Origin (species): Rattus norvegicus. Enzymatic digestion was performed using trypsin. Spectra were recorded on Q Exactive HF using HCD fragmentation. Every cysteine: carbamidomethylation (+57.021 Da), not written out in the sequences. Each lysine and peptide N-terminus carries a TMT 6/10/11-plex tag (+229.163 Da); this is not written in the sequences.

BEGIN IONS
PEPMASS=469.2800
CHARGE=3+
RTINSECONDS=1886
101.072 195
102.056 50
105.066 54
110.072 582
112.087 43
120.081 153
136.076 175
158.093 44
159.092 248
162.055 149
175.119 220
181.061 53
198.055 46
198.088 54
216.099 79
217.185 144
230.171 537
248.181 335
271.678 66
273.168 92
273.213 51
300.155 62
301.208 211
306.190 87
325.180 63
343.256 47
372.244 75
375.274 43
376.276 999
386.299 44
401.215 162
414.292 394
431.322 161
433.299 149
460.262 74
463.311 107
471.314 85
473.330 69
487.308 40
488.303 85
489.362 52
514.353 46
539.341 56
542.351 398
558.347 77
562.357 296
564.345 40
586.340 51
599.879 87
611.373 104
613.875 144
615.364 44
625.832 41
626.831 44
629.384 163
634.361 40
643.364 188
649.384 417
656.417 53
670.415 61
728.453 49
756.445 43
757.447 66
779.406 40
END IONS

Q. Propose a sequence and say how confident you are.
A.
1) ALQSQSWK [confident]

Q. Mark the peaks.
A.
376.276 y1+
562.357 y2+
649.384 y3+
301.208 b1+
414.292 b2+
542.351 b3+
629.384 b4+
757.447 b5+
273.168 y2-NH3++
611.373 b4-H2O+
273.213 a1+
386.299 a2+
514.353 a3+
101.072 imm. Q
159.092 imm. W
230.171 whole tag